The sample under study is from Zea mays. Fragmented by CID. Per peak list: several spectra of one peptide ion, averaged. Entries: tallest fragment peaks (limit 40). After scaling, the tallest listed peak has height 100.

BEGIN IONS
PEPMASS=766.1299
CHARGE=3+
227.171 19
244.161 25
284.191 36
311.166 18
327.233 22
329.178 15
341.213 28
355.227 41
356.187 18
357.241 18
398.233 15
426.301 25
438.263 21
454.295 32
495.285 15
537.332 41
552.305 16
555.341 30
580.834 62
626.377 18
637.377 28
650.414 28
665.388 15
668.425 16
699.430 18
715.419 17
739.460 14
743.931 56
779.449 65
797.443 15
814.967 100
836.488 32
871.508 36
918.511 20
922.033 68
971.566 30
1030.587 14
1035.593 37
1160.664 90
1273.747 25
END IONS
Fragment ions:
mz,ion
227.17,b2
244.16,y2
284.19,b3
327.23,a4
329.18,internal GAVT
341.21,y6-H2O^2
355.23,b4
357.24,y3
426.30,a5
438.26,internal LPNI
454.30,b5
537.33,b6-H2O
555.34,b6
580.83,y10^2
637.38,y11^2
650.41,b7-H2O
668.43,b7
699.43,y6
715.42,y13^2
739.46,b8
743.93,y14^2
779.45,y15^2
814.97,y16^2
836.49,y7
871.51,y17^2
922.03,y18^2
971.57,y19^2
1035.59,y21^2
1160.66,y10
1273.75,y11
ID: LLGAVTIAAGGVLPNIHQTLLPK (prob. 0.99)
PTMs: none
Share of listed intensity explained: 87%
Bonds covered: 15 of 22
Order not fixed by the main ion series: G11-V12, P14-I16, Q18-L20, P22-K23